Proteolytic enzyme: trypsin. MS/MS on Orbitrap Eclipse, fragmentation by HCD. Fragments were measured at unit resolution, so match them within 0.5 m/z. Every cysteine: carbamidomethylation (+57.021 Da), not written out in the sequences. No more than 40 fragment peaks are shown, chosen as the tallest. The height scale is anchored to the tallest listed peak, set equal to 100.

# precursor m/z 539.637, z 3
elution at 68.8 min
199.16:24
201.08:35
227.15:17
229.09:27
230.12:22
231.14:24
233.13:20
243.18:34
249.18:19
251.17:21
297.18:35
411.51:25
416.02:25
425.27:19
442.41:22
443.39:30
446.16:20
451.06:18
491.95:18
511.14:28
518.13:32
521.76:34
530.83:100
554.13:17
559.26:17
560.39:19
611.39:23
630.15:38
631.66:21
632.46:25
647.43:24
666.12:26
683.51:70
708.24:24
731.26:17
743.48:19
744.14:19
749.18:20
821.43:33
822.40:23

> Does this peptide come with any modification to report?
No, none.

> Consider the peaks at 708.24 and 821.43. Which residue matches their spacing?
Observed 113.19, residue mass 113.08, matched to leucine or isoleucine (L/I).

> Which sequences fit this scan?
MNLHLVLIEELHR
How sure: firm, 99%

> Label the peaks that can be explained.
425.27 (y3), 554.13 (y4), 683.51 (y5), 630.15 (y10(2+)), 743.48 (y12(2+)), 708.24 (b6), 821.43 (b7), 411.51 (b7(2+)), 229.09 (b2-NH3)